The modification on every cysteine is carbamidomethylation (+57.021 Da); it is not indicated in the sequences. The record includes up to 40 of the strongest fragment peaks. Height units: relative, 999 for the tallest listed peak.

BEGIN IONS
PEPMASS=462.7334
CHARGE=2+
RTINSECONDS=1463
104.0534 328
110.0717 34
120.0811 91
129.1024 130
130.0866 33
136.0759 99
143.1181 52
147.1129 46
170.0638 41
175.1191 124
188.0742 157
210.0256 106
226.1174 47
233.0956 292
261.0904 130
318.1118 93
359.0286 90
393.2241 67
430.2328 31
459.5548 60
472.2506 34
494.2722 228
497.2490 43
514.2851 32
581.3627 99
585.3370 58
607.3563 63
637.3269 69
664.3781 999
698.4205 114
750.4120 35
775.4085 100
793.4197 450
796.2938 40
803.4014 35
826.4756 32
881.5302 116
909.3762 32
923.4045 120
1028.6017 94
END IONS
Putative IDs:
- MEGLTFAR: 0.99
Mods: none | Molecular formula: C40H65N11O12S | Calculated monoisotopic mass: 923.4535 Da | Matched intensity: 61% | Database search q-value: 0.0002 | Observed mass: 923.452 Da
Assigned peaks:
imm. M	104.0534
imm. F	120.0811
y1+	175.1191
a2+	233.0956
b2+	261.0904
b3+	318.1118
y3+	393.2241
y4+	494.2722
y5+	607.3563
y6+	664.3781
y7-H2O+	775.4085
y7+	793.4197

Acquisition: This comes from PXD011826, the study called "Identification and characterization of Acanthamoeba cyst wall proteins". Source organism: Acanthamoeba castellanii str. Neff. Conditions of this sample: strain: Neff; material: purified mature cyst walls. Proteolysis was carried out with trypsin.